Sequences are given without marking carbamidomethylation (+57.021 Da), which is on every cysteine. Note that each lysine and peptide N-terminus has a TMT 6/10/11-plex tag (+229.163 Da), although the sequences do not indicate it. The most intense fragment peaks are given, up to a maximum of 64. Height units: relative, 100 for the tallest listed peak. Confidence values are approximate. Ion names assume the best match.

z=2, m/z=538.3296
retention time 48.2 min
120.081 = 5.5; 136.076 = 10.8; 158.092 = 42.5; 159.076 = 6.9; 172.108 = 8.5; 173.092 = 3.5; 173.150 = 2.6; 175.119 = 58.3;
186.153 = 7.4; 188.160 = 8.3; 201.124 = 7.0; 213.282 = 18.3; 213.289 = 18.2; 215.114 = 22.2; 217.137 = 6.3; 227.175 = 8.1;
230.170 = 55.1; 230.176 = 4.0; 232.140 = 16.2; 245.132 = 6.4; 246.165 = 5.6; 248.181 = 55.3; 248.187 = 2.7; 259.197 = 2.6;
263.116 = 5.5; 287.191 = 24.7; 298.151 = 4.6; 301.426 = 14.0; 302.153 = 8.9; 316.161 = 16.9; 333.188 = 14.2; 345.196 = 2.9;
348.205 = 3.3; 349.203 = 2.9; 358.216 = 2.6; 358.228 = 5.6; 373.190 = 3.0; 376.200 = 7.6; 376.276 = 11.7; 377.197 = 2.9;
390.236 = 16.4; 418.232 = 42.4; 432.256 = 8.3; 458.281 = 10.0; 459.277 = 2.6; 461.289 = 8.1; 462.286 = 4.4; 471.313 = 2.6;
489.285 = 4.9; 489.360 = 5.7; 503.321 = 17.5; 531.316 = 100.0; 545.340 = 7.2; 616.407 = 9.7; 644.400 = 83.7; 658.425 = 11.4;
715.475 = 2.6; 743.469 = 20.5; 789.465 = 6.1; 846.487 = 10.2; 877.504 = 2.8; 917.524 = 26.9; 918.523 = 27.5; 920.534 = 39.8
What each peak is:
531.316 → b3+
644.400 → b4+
175.119 → y1+
230.170 → intact tag
158.092 → y1-NH3+
418.232 → b2+
287.191 → b1+
215.114 → y2-NH3+
743.469 → b5+
503.321 → a3+
316.161 → y3-NH3+
390.236 → a2+
232.140 → y2+
333.188 → y3+
658.425 → y6+
616.407 → a4+
432.256 → y4+
227.175 → LL internal
545.340 → y5+
201.124 → VT internal
159.076 → TG internal
245.132 → ML internal
217.137 → ML-CO internal
789.465 → y7+
358.216 → MLL internal
259.197 → a1+
715.475 → a5+
Peptide: GMLLVTGR (firm)
Modifications: only the fixed ones | Elemental formula: C44[13C]4H87N12[15N]O12S | Calculated monoisotopic mass: 1074.6422 Da | Error: +2.2 ppm | Intensity explained: 63% | Bond coverage: 7 of 7 | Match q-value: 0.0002

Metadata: The material is from Mus musculus. Conditions of this sample: run type: fraction series; material: hippocampus; time: 12 months of age; extract: RIPA-insoluble fraction (8 M urea, 2% SDS); tmt mix: wild type and N40K transgenic; fraction: 30. Protease: trypsin. The spectra come from Q Exactive HF, and fragmentation was by HCD.